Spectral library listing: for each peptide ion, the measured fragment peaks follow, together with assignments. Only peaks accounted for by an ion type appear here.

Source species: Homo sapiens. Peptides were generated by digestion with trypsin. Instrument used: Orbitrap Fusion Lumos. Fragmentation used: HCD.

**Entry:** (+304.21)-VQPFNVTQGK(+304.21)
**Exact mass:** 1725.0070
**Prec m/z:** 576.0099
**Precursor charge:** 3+
254.6739 | 3 y2(2+)
305.2137 | 25 cleaved tag
360.2216 | 3 y4-H2O(2+)
376.2874 | 15 a1
404.2823 | 74 b1
451.3195 | 23 y1
475.7844 | 6 y6(2+)
490.3309 | 4 y2-H2O
508.3411 | 100 y2
570.3373 | 2 p-NH3(3+)
618.3883 | 3 y3-H2O
636.3997 | 18 y3
719.4368 | 5 y4-H2O
737.4480 | 2 y4
758.4470 | 4 b4-H2O
776.4581 | 60 b4
950.5626 | 11 y6
Reliability: 98%

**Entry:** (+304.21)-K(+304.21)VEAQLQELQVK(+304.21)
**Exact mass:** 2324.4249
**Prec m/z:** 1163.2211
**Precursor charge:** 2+
305.2142 | 21 cleaved tag
451.3199 | 100 y1
550.3886 | 49 y2
660.4349 | 6 y3-H2O
661.4192 | 10 y3-NH3
678.4472 | 29 y3
703.4374 | 8 b7(2+)
709.5228 | 6 a1
737.5165 | 42 b1
767.9592 | 12 b8(2+)
791.5300 | 23 y4
824.5021 | 6 b9(2+)
836.5845 | 23 b2
888.5326 | 6 b10(2+)
920.5735 | 13 y5
921.5776 | 14 y5 M+1
965.6282 | 36 b3
1036.6632 | 20 b4
1048.6307 | 15 y6
1154.7164 | 28 p-NH3(2+)
1277.8060 | 19 b6
1278.8131 | 24 b6 M+1
1289.7798 | 6 y8
1360.8073 | 6 y9
1405.8728 | 13 b7
1534.9103 | 25 b8
1535.9130 | 36 b8 M+1
1588.9265 | 5 y11
1647.9830 | 8 b9
Reliability: 99%

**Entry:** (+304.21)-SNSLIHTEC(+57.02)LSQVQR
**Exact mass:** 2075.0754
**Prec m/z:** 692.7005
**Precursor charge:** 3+
110.0714 | 80 H immonium
175.1188 | 21 y1
221.1031 | 3 internal HT-H2O
239.1137 | 13 internal HT
251.1503 | 6 internal IH
286.1508 | 6 y2-NH3
303.1773 | 5 y2
305.2144 | 6 cleaved tag
315.1662 | 3 internal NSL
392.2465 | 6 b1
402.2461 | 7 y3
478.7782 | 17 b6(2+)
506.2913 | 13 b2
520.2964 | 6 b7-H2O(2+)
529.3020 | 8 b7(2+)
565.3273 | 6 a3
575.3107 | 13 b3-H2O
584.8182 | 6 b8-H2O(2+)
593.3217 | 63 b3
617.3365 | 23 y5
620.2985 | 24 y10-H2O(2+)
629.3035 | 16 y10(2+)
629.8049 | 16 y10(2+) M+1
664.8326 | 3 b9-H2O(2+)
673.8387 | 6 b9(2+)
674.3401 | 7 b9(2+) M+1
676.8401 | 3 y11-H2O(2+)
678.4111 | 22 a4
686.6955 | 15 p-H2O(3+)
687.0298 | 33 p-NH3(3+)
688.3952 | 10 b4-H2O
706.4059 | 100 b4
730.4205 | 15 y6
764.8912 | 4 b11-H2O(2+)
765.3930 | 6 b11-H2O(2+) M+1
773.9011 | 3 b11(2+)
791.4947 | 11 a5
819.4898 | 88 b5
890.4507 | 40 y7
1001.4817 | 7 y8-H2O
1019.4932 | 52 y8
1102.5293 | 6 y9-H2O
1103.5280 | 8 y9-H2O M+1
1120.5403 | 95 y9
1239.5889 | 12 y10-H2O
1240.5868 | 14 y10-H2O M+1
1257.5997 | 44 y10
1258.6029 | 52 y10 M+1
1370.6830 | 11 y11
Reliability: 99%

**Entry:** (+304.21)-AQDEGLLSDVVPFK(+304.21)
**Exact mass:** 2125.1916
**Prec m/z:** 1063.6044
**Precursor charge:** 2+
305.2137 | 7 cleaved tag
348.2563 | 3 a1
376.2511 | 13 b1
451.3198 | 22 y1
476.3159 | 1 a2
504.3098 | 6 b2
598.3878 | 3 y2
619.3369 | 17 b3
677.4304 | 1 y3-H2O
695.4409 | 100 y3
720.3851 | 2 a4
748.3790 | 9 b4
794.5096 | 11 y4
805.4006 | 12 b5
890.4910 | 5 a6
893.5779 | 4 y5
918.4850 | 20 b6
1003.5742 | 1 a7
1004.5753 | 1 a7 M+1
1008.6055 | 2 y6
1009.6069 | 2 y6 M+1
1031.5693 | 14 b7
1095.6362 | 4 y7
1096.6411 | 5 y7 M+1
1118.6007 | 4 b8
1208.7194 | 2 y8
1209.7253 | 3 y8 M+1
1215.6183 | 2 b9-H2O
1216.6201 | 3 b9-H2O M+1
1233.6294 | 24 b9
1234.6320 | 27 b9 M+1
1304.7001 | 2 a10
1332.6980 | 13 b10
1333.7007 | 20 b10 M+1
1403.7777 | 1 a11
1431.7665 | 15 b11
Reliability: 99%

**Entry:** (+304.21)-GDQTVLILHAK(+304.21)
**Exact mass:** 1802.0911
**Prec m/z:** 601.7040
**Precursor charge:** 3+
110.0713 | 36 H immonium
181.1081 | 2 internal HA-CO
209.1029 | 5 internal HA
223.1551 | 3 internal LH-CO
251.1499 | 10 internal LH
305.2141 | 12 cleaved tag
330.2115 | 50 y3(2+)
362.2354 | 2 b1
386.7534 | 10 y4(2+)
443.2959 | 3 y5(2+)
451.3200 | 70 y1
477.2629 | 14 b2
499.8376 | 3 y6(2+)
505.3304 | 12 y2-NH3
522.3572 | 100 y2
605.3215 | 17 b3
641.3765 | 3 b9(2+)
659.4161 | 84 y3
678.3738 | 4 a4
688.3583 | 29 b4-H2O
706.3690 | 58 b4
772.5002 | 36 y4
777.4426 | 7 a5
787.4271 | 8 b5-H2O
805.4374 | 89 b5
885.5834 | 12 y5
890.5250 | 4 a6
918.5214 | 86 b6
998.6677 | 9 y6
1003.6102 | 4 a7
1031.6055 | 40 b7
1144.6887 | 22 b8
Reliability: 99%